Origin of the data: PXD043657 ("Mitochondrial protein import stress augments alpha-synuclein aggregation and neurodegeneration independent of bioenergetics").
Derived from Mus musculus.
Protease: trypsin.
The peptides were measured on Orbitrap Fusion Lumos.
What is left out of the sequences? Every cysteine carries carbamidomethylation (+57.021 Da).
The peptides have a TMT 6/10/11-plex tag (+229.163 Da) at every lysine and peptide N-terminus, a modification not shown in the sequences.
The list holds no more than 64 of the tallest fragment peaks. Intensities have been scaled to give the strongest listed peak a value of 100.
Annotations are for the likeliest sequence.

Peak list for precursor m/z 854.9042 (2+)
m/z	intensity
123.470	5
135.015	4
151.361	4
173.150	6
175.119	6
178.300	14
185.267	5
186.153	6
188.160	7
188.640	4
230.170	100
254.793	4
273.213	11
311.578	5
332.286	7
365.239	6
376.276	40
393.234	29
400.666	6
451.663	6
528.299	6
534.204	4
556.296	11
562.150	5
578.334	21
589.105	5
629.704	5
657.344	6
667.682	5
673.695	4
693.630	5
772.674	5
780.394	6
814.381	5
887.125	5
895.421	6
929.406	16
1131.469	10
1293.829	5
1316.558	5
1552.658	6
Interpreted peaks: y_1 +K 376.276, y_3 +SD 578.334, y_5 +SD 780.394, y_6 +D 895.421, y_9 +YEE 1316.558, b_1 +Y 393.234, b_2 +Y 556.296, b_4 +EE 814.381, b_5 +D 929.406, b_7 +SD 1131.469, a_1 365.239, a_2 528.299, a_3 657.344, tag ion 230.170
Proposed sequence: YYEEDSDSDK
Estimated confidence: very high
Modified residues: only the fixed ones
Calculated monoisotopic mass: 1707.7881 Da
Precursor error: +3.3 ppm
Matched intensity: 63%
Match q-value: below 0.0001
Protein match: E3 ubiquitin-protein ligase Praja-1 (Pja1, O55176)
Protein positions: 312-321
Order not shown by the fragments: S6-D7, S8-D9